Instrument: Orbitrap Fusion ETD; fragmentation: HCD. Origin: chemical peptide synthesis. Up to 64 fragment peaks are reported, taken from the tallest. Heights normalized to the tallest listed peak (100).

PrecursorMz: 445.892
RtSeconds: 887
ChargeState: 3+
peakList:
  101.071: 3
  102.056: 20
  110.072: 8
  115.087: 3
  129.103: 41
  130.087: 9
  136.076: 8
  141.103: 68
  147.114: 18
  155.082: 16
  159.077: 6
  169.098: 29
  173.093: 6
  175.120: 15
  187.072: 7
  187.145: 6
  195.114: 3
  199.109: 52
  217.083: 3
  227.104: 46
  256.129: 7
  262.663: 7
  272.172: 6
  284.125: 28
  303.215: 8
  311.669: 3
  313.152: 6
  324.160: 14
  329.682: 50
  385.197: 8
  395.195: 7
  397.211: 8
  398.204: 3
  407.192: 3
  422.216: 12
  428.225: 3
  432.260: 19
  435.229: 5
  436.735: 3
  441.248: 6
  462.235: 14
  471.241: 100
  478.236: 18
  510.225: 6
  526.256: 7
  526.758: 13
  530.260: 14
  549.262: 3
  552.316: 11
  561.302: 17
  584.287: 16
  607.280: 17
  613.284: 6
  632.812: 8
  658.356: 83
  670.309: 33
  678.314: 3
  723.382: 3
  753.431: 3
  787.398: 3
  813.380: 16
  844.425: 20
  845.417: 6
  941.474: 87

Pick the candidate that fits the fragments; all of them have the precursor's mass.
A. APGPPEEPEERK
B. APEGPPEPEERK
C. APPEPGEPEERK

APPEPGEPEERK, candidate C.

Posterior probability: 0.99
Explained peaks:
m/z 147.114: y1
m/z 303.215: y2
m/z 432.260: y3
m/z 561.302: y4
m/z 658.356: y5
m/z 329.682: y5++
m/z 787.398: y6
m/z 844.425: y7
m/z 941.474: y8
m/z 471.241: y8++
m/z 584.287: y10++
m/z 632.812: y11++
m/z 422.216: y11+++
m/z 169.098: b2
m/z 395.195: b4
m/z 678.314: b7
m/z 129.103: y1-H2O
m/z 130.087: y1-NH3
m/z 385.197: y6-H2O++
m/z 462.235: y8-H2O++
m/z 526.758: y9-H2O++
m/z 141.103: a2
m/z 155.082: internal PG
m/z 159.077: internal GE-CO
m/z 187.072: internal GE
m/z 195.114: internal PP
m/z 199.109: internal PE-CO
m/z 227.104: internal PE
m/z 284.125: internal EPG
m/z 324.160: internal PPE
m/z 478.236: internal PPEPG
m/z 510.225: internal PEPGE
m/z 607.280: internal PPEPGE
m/z 102.056: imm E
m/z 845.417: y7 M+1